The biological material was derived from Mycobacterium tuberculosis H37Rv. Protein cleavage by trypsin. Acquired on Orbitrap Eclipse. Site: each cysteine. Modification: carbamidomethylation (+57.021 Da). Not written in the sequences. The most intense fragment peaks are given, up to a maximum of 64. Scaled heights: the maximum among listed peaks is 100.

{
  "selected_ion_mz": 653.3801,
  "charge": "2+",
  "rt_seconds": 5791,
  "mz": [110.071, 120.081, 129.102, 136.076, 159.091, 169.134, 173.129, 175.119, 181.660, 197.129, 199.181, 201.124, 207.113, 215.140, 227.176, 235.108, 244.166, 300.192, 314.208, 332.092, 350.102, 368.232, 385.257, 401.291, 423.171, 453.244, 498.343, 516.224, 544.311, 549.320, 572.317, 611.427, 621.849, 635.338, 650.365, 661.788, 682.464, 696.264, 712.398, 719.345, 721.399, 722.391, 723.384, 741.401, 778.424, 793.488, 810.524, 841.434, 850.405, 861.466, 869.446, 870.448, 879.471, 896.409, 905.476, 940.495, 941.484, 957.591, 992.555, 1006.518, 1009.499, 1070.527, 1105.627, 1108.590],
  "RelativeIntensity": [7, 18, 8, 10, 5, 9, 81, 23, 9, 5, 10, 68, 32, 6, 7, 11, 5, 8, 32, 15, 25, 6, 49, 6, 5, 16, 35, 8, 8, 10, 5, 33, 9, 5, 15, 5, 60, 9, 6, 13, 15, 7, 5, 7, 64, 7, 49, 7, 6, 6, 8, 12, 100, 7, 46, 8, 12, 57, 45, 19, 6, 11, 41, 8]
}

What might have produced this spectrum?
TVLLTGATGFLGR [secure, 99%]

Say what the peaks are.
m/z 879.471: y9
m/z 173.129: a2
m/z 201.124: b2
m/z 778.424: y8
m/z 992.555: y10
m/z 314.208: b3
m/z 175.119: y1
m/z 120.081: imm F
m/z 721.399: y7
m/z 650.365: y6
m/z 199.181: int LL-CO
m/z 549.320: y5
m/z 227.176: int LL
m/z 215.140: int LT
m/z 861.466: y9-H2O
m/z 197.129: int LT-H2O
Likely also present: DSM(ox)FQAILPLR (2+, m/z 653.84): b3 350.102, y3 385.257, y4 498.343, y5 611.427, y6 682.464, b6 696.264, y7 810.524, y8 957.591